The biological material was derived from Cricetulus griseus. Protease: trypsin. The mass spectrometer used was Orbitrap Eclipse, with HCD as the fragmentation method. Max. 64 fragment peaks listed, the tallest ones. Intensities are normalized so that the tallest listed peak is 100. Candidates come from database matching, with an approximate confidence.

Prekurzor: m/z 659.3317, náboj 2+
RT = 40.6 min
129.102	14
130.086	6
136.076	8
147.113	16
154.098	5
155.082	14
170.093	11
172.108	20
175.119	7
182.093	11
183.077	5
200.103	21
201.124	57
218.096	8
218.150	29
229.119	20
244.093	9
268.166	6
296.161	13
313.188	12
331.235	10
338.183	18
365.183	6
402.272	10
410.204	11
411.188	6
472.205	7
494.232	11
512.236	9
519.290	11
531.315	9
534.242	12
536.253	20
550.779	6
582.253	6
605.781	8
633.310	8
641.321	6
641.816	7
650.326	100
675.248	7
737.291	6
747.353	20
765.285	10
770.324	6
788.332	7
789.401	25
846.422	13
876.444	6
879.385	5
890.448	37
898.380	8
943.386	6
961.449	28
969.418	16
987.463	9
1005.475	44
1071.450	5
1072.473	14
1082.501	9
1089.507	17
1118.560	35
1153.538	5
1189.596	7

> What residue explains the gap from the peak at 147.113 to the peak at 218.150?
A residue mass of 71.037, that of alanine (A), matches the observed gap of 71.037.

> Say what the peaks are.
129.102 is y1-H2O, 130.086 is y1-NH3, 147.113 is y1, 172.108 is a2, 182.093 is b2-H2O, 183.077 is b2-NH3, 200.103 is b2, 201.124 is y2-NH3, 218.150 is y2, 296.161 is b3-NH3, 313.188 is b3, 331.235 is y3, 402.272 is y4, 410.204 is b4-H2O, 411.188 is b4-NH3, 494.232 is y9-H2O++, 512.236 is b5-NH3, 531.315 is y5, 550.779 is y10-H2O++, 650.326 is p-H2O++, 770.324 is b7-NH3, 789.401 is y7, 890.448 is y8, 898.380 is b8-H2O, 969.418 is b9-H2O, 987.463 is y9-H2O, 1005.475 is y9, 1082.501 is b10-H2O, 1118.560 is y10, 1153.538 is b11-H2O, 1189.596 is y11

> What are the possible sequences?
QALDTEEEAIAK (0.99)
Further peaks fit a co-eluting peptide: DIQDVNVEEEK, 2+, precursor 659.31. Ions: 229.119 is b2, 472.205 is b4, 534.242 is y4, 633.310 is y5, 747.353 is y6, 846.422 is y7, 961.449 is y8, 1089.507 is y9